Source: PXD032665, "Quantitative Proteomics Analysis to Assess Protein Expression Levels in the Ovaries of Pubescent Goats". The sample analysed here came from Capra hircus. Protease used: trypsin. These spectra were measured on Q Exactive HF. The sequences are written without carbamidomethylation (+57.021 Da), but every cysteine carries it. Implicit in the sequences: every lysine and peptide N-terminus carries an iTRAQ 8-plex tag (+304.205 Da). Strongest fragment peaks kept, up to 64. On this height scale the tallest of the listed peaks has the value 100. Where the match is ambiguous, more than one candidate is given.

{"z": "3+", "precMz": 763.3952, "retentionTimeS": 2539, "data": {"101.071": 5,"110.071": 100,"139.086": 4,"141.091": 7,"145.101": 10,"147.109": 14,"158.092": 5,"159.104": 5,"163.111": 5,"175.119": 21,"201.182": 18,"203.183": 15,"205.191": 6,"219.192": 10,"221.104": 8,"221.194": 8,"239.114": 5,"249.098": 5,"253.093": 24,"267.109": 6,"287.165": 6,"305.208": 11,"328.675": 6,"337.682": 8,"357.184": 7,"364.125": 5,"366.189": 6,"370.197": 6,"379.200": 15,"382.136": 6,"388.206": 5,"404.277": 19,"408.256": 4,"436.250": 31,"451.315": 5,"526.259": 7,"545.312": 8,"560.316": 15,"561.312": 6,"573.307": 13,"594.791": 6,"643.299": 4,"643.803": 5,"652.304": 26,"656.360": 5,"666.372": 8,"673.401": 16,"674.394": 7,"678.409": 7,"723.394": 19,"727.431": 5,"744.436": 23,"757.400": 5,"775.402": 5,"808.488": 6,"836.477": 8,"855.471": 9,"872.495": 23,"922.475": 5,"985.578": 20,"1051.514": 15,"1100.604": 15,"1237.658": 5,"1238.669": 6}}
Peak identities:
  110.071 Imm-H
  436.250 b(1)
  652.304 b(8)^2
  253.093 internal HD
  872.495 y(8)
  744.436 y(7)
  175.119 y(1)
  985.578 y(9)
  673.401 y(6)
  1051.514 b(6)
  1100.604 y(10)
  560.316 y(5)
  379.200 b(4)-H2O^2
  573.307 b(2)
  855.471 y(8)-NH3
  545.312 a(2)
  337.682 b(3)^2
  221.104 internal HT-H2O
  526.259 b(6)^2
  328.675 b(3)-H2O^2
  382.136 internal EHD
  267.109 internal EH
  594.791 b(7)^2
  287.165 b(2)^2
  1238.669 y(11) isotope
  757.400 y(13)^2
  388.206 b(4)^2
  922.475 b(5)
  239.114 internal HT
  101.071 Imm-Q
  364.125 internal EHD-H2O
  158.092 y(1)-NH3
  643.803 b(8)-H2O^2 isotope
  656.360 b(3)-H2O
  1237.658 y(11)
  775.402 b(4)
  249.098 internal EH-H2O
  643.299 b(8)-H2O^2
  408.256 a(1)
Proposed peptide: MHTTFEHDIQALGTQVR - almost certain
Mods: only the fixed ones | Calculated monoisotopic mass: 2287.1686 Da | Share of listed intensity explained: 69% | Precursor neutral mass: 2287.164 Da | Residues the ladder does not order: G13-V16